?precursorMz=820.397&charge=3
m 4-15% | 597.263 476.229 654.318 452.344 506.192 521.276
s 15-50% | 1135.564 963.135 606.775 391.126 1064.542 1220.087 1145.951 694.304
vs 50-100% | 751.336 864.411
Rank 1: DQM[Oxidation]IDTYLNTLATVLGSMEEAK [0.90]
PTMs: oxidation on M3
Elemental formula: C104H171N25O39S2
Calculated monoisotopic mass: 2458.1607 Da
Measured neutral mass: 2458.169 Da
Assignments:
391.126 → b3+
476.229 → y4+
694.304 → y6+
751.336 → y7+
864.411 → y8+
1064.542 → y10+
1135.564 → y11+

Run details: Species: Arabidopsis thaliana. Recorded for this sample: strain: Col-0; time: 2.5 weeks growth; medium: soil, 16 hour photoperiod. The protein sample was treated with trypsin for digestion. Instrument | Q Exactive.